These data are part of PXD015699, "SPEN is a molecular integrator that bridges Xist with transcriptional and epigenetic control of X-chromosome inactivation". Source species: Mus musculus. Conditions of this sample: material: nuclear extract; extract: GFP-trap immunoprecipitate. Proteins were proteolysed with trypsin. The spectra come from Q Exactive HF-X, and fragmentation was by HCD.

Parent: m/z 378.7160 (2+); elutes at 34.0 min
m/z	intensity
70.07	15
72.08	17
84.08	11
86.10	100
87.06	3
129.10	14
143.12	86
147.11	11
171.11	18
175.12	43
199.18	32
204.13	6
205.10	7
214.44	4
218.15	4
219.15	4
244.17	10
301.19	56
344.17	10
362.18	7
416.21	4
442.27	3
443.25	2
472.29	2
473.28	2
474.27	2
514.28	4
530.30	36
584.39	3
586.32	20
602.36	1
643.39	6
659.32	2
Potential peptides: {"GLGLDPGK": "very strong, 99%"}
Modified residues: none
Elemental formula: C33H57N9O11
Theoretical neutral mass: 755.4178 Da
Backbone bonds with an ion: 5 of 7
Precursor neutral mass: 755.417 Da
Residues the ladder does not order: G1-L2, G3-L4
Annotation: imm. P 70.07; imm. K-NH3 84.08; imm. L/I 86.10; y1-H2O 129.10; a2 143.12; y1 147.11; b2 171.11; y2 204.13; y3 301.19; y4 416.21; y6 586.32